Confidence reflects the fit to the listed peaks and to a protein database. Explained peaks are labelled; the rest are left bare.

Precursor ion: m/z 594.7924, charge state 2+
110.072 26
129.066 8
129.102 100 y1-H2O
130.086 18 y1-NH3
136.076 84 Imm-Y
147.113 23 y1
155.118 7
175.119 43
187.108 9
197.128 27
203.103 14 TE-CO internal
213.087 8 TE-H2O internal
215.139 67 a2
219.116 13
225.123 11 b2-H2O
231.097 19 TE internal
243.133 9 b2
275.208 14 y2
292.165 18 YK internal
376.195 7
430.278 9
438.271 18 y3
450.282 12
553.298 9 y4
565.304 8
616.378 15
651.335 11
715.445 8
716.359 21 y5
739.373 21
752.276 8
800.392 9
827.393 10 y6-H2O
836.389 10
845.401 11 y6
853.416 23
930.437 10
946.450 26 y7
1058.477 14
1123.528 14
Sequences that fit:
1. ELTEYDYKK (99%)
PTMs: none; Elemental formula: C54H81N11O19; Calculated monoisotopic mass: 1187.5710 Da; Bonds covered: 7 of 8; Protein: LOW QUALITY PROTEIN: nuclear pore complex protein Nup133 (LOC118275776, A0A9R0DQW6); Residues: 1011-1019; Observed mass: 1187.570 Da; Residues whose order the peaks leave open: E1-L2

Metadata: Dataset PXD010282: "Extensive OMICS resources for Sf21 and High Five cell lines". Species in the dataset: Spodoptera frugiperda and Trichoplusia ni. Proteolysis: trypsin. The software merged each recognised isotope cluster into one peak at charge 1.